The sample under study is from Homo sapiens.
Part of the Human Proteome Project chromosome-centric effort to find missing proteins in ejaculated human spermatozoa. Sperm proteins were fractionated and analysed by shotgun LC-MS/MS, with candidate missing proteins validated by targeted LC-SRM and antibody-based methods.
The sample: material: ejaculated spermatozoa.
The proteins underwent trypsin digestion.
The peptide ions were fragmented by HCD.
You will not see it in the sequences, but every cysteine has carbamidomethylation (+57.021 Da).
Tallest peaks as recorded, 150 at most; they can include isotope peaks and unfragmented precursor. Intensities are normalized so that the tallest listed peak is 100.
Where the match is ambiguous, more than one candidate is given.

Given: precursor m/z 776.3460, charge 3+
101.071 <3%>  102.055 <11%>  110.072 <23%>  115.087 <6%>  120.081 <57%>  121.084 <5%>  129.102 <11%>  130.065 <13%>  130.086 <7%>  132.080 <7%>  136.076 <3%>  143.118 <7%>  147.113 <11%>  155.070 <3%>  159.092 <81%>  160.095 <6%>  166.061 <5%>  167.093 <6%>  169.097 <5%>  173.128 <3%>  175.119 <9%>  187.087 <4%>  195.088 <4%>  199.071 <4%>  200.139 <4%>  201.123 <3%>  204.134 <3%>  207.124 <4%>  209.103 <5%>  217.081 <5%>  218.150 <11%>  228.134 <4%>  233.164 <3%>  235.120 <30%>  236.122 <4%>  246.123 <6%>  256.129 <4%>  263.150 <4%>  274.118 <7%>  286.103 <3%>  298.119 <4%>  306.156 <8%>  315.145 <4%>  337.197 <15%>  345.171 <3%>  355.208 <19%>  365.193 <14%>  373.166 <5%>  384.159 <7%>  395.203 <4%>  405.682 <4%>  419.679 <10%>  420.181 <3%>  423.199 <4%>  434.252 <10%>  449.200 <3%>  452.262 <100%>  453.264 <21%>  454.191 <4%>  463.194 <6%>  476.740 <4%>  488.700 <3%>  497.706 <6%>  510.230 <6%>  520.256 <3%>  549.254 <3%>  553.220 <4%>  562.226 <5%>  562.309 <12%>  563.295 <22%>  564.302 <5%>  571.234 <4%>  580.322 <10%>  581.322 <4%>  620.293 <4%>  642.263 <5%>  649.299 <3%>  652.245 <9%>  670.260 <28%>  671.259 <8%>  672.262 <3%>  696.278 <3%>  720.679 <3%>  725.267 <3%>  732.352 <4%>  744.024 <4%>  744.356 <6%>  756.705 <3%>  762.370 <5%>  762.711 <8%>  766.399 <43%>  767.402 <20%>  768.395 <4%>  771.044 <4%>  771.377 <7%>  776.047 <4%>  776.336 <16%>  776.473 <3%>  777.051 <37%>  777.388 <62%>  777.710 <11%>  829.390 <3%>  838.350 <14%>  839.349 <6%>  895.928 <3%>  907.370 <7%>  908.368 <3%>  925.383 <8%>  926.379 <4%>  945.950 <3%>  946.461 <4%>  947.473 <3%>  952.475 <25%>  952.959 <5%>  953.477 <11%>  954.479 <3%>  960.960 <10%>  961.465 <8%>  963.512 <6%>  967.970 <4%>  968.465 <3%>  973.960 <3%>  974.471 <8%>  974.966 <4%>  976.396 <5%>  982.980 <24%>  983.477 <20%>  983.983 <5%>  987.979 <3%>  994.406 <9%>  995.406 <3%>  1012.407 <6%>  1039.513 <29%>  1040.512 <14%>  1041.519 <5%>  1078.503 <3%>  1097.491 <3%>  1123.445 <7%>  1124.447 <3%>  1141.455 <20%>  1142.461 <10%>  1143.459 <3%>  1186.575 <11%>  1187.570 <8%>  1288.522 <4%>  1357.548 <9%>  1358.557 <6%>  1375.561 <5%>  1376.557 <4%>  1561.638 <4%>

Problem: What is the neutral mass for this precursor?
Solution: With 1.00728 as the proton mass, (m/z − 1.00728) × 3 = 2326.016 Da.

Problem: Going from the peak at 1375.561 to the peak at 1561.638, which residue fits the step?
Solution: Spacing 186.077 -> tryptophan (W), residue mass 186.079.

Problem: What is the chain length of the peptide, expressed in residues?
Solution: Residue count: 20.

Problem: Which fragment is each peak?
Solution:
mz,ion
101.071,immonium Q
102.055,immonium E
110.072,immonium H
120.081,immonium F
121.084,immonium F M+1
129.102,y1-H2O+
130.086,y1-NH3+
143.118,a2+
147.113,y1+
159.092,immonium W
160.095,immonium W M+1
169.097,PA internal
199.071,SE-H2O internal
200.139,y2-H2O+
201.123,y2-NH3+
207.124,PH-CO internal
209.103,HA internal
217.081,SE internal
218.150,y2+
235.120,PH internal
236.122,PH internal M+1
246.123,SW-CO internal
256.129,PAS internal
274.118,SW internal
306.156,PHA internal
315.145,WQ internal
337.197,y3-H2O+
345.171,WW-CO internal
355.208,y3+
373.166,WW internal
384.159,b7++
395.203,a4+
419.679,b8++
420.181,b8++ M+1
423.199,b4+
434.252,y4-H2O+
452.262,y4+
453.264,y4+ M+1
454.191,b9-H2O++
463.194,b9++
476.740,y7++
497.706,b10-H2O++
510.230,b5+
520.256,y8++
549.254,WQPH internal
562.226,b11-H2O++
563.295,y5-NH3+
564.302,y5-NH3+ M+1
571.234,b11++
580.322,y5+
581.322,y5+ M+1
642.263,a6+
652.245,b6-H2O+
670.260,b6+
671.259,b6+ M+1
672.262,b6+ M+2
766.399,y6+
767.402,y6+ M+1
829.390,y14++
838.350,b8+
839.349,b8+ M+1
907.370,b9-H2O+
908.368,b9-H2O+ M+1
925.383,b9+
926.379,b9+ M+1
952.475,y7+
953.477,y7+ M+1
954.479,y7+ M+2
994.406,b10-H2O+
995.406,b10-H2O+ M+1
1012.407,b10+
1039.513,y8+
1040.512,y8+ M+1
1041.519,y8+ M+2
1123.445,b11-H2O+
1124.447,b11-H2O+ M+1
1141.455,b11+
1142.461,b11+ M+1
1143.459,b11+ M+2
1186.575,y9+
1187.570,y9+ M+1
1288.522,b12+
1357.548,b13-H2O+
1358.557,b13-H2O+ M+1
1375.561,b13+
1376.557,b13+ M+1
1561.638,b14+

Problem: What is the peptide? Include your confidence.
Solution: GIDHSCPASSEFSWWQPHAK (0.99)

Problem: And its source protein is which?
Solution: Spermatogenesis-associated protein 31D3 (SPATA31D3, P0C874), residues 342 to 361 (other genes whose proteins hold it: 1).

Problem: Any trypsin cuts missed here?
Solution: There are none.

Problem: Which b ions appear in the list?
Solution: b4, b5, b6, b7, b8, b9, b10, b11, b12, b13 and b14.

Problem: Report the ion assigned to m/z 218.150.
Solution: What appears at m/z 218.150 is y2+, namely the last 2 residues (AK), charge 1+.